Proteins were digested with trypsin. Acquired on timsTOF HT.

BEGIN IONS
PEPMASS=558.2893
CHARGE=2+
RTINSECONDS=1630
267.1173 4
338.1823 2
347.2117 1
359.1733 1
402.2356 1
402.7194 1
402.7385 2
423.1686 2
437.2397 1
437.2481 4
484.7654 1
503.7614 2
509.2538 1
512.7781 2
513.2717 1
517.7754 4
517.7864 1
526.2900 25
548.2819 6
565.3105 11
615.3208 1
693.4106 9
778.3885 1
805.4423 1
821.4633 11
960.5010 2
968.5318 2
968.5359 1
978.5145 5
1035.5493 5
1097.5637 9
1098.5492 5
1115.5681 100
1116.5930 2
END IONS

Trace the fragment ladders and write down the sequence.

The precursor's neutral mass is 1114.564 Da, given m/z 558.2893 and charge 2+.

y series, read from the C-terminus, beginning at water plus a proton (19.018):
y2 338.1823: +319.1645 = perhaps R + Y (order unknown)
y3 437.2481: +99.0658 = V
y4 565.3105: +128.0624 = Q
y5 693.4106: +128.1001 = K
y6 821.4633: +128.0527 = Q
y7 968.5318: +147.0685 = F
How far from the last y ion to MH+? 147.04 = M(+15.99)

Beginning at a proton (1.007), read the b ions from the N-terminus:
b? 423.1686: +422.1613 = residues not identified by this step
b? 778.3885: +355.2199 = residues not identified by this step
Step from the last b ion to MH+ less water: 319.17 = perhaps R + Y (order unknown)

Partial sequence: M[Oxidation]FQKQV[319.1645 Da].

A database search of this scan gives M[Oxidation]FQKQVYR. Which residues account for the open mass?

- YR: calculated 319.164, observed 319.1645
The whole peptide comes to 1114.559 Da, against 1114.564 measured.

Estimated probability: 0.99
Fragment assignments: 1115.5681 = precursor | 526.2900 = precursor-CH4SO++ | 821.4633 = y6 | 565.3105 = y4 | 693.4106 = y5 | 548.2819 = y4-NH3 | 437.2481 = y3 | 267.1173 = a2 | 968.5318 = y7 | 423.1686 = b3 | 338.1823 = y2 | 402.7194 = y6-NH3++ | 347.2117 = y5++ | 484.7654 = y7++ | 359.1733 = b3-CH4SO | 615.3208 = b5-CH4SO | 778.3885 = b6